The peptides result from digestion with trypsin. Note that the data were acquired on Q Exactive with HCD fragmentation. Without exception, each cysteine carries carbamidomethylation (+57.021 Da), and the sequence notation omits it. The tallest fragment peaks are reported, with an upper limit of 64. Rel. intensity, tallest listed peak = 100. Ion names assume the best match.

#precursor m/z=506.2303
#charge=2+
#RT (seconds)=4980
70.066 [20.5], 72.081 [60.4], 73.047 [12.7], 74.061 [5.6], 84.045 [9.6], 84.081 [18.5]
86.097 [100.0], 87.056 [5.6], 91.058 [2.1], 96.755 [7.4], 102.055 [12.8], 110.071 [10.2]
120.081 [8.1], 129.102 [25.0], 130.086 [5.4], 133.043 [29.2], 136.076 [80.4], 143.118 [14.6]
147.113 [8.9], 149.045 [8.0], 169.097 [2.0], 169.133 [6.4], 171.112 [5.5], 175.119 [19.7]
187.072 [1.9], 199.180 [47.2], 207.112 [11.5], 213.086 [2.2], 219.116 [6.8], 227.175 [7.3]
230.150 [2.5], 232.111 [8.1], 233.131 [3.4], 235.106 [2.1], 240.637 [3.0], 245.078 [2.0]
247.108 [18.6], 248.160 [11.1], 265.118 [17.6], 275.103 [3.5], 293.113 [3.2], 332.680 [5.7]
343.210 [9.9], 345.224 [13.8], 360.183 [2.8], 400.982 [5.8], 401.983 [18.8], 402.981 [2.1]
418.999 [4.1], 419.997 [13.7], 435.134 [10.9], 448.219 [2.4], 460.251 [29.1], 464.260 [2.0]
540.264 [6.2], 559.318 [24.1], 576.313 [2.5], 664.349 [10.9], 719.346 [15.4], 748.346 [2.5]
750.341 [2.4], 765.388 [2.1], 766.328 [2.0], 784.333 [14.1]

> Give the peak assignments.
y1 +R = 175.119, y3 +AV = 345.224, y4 +D = 460.251, y5 +V = 559.318, y6 +C = 719.346, y6^2 = 360.183, b2 +EY = 293.113, b2-H2O = 275.103, b3-H2O = 435.134, a1 = 102.055, a2 = 265.118, immonium V = 72.081, immonium E-H2O = 84.045, immonium C(cam) = 133.043, immonium Y = 136.076

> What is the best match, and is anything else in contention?
1) EYCVDAVR: 98%

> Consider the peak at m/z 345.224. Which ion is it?
You are looking at y3 at m/z 345.224, which corresponds to the last 3 residues (AVR), charge 1+.

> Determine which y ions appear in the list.
y1, y3, y4, y5 and y6.

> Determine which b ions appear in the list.
b2.